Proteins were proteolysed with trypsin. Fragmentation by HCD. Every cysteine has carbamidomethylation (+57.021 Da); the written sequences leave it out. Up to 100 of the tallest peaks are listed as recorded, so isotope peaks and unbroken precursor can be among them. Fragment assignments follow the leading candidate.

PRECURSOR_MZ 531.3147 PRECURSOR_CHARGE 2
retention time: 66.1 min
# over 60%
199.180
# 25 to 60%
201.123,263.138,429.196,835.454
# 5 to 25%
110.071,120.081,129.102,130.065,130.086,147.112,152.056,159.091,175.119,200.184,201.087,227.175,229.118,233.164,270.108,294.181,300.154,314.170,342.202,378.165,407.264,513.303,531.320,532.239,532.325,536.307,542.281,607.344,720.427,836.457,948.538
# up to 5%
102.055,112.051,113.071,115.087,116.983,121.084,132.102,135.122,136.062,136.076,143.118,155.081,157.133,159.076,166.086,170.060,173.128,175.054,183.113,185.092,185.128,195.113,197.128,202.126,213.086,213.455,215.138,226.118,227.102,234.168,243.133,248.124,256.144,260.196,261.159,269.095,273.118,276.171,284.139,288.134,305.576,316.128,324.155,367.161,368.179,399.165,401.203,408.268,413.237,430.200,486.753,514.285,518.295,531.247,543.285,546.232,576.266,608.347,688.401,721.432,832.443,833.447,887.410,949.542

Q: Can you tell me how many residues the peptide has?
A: Residue count: 9.

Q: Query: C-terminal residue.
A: It is lysine (K).

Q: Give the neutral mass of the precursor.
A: 1060.615 Da, calculated as (m/z − 1.00728) × 2.

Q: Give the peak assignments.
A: y1+ 147.112, y2+ 294.181, y3+ 407.264, y4+ 536.307, y5+ 607.344, y6+ 720.427, y7+ 835.454, y8+ 948.538, b2+ 227.175, b3+ 342.202, y1-H2O+ 129.102, y1-NH3+ 130.086, y2-H2O+ 276.171, y4-H2O+ 518.295, a2+ 199.180, internal IA-CO 157.133, internal IA 185.128, internal AE 201.087, internal LD-CO 201.123, internal EL-CO 215.138, internal LD 229.118, internal LF-CO 233.164, internal EL 243.133, internal LF 261.159, internal DIA 300.154, internal IAE 314.170, internal LDIA 413.237, internal DIAE 429.196, immonium E 102.055, immonium F 120.081, immonium F iso1 121.084, a2+ iso1 200.184, internal LD-CO iso1 202.126, internal LF-CO iso1 234.168, y3+ iso1 408.268, internal DIAE iso1 430.200, y5+ iso1 608.347, y6+ iso1 721.432, y7+ iso1 836.457, y8+ iso1 949.542

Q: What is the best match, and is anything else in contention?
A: LLDIAELFK, 99%

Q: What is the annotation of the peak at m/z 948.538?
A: The peak at m/z 948.538 belongs to y8+, i.e. the last 8 residues (LDIAELFK), charge 1+.

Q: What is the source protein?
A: Carnitine O-palmitoyltransferase 1, muscle isoform (Cpt1b, Q924X2), residues 758 to 766.

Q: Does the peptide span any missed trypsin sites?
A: The peptide contains none.

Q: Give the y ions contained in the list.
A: y1, y2, y3, y4, y5, y6, y7 and y8.